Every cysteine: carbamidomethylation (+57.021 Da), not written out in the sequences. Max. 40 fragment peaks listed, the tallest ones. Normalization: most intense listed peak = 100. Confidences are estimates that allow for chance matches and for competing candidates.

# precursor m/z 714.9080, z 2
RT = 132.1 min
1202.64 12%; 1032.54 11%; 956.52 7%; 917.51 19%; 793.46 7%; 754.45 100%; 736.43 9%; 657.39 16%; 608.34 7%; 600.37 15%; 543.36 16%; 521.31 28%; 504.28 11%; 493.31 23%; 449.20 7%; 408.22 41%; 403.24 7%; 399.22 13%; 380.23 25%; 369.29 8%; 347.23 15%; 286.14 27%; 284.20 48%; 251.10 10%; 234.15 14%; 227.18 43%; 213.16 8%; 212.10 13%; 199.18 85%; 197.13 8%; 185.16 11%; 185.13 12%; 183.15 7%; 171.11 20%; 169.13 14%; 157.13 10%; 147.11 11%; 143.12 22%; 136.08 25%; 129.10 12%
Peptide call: LLGLDYPGGPVLSK - 0.99
Modified residues: none
Formula: C67H109N15O19
Theoretical neutral mass: 1427.8024 Da
Precursor error: -0.7 ppm
Share of listed intensity explained: 81%
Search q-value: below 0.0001
Protein: tRNA N6-adenosine threonylcarbamoyltransferase (tsaD, B4EW57)
Protein's organism: Proteus mirabilis
Precursor neutral mass: 1427.801 Da
Matched peaks: 129.10 -> y_1-H2O, 136.08 -> Imm-Y, 143.12 -> internal LG-CO, 147.11 -> y_1, 169.13 -> internal PV-CO, 171.11 -> internal LG, 185.16 -> internal VL-CO, 197.13 -> internal PV, 199.18 -> a_2, 212.10 -> internal PGG, 213.16 -> internal VL, 227.18 -> b_2, 234.15 -> y_2, 284.20 -> b_3, 286.14 -> internal GLD, 347.23 -> y_3, 399.22 -> internal LGLD, 408.22 -> internal PGGPV, 449.20 -> internal GLDY, 521.31 -> internal PGGPVL, 600.37 -> y_6, 657.39 -> y_7, 736.43 -> y_8-H2O, 754.45 -> y_8, 917.51 -> y_9, 1032.54 -> y_10, 1202.64 -> y_12

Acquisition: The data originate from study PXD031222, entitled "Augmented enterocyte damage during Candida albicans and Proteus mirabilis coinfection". Organisms in this study: Candida albicans and Proteus mirabilis HI4320. Pellets were bead-beaten in SDS lysis buffer; supernatants were concentrated on C4 SPE. Proteins were reduced, alkylated, acetone-precipitated and digested with trypsin/LysC. Nano-LC on a 50 cm C18 column, positive ESI, Q Exactive HF data-dependent Top15 HCD, label-free. Sample conditions: strain: HI4320; medium: KBM cell culture medium; treatment: none (unconditioned medium); time: 5 h. Proteins were cut into peptides with trypsin. Which instrument? Q Exactive HF.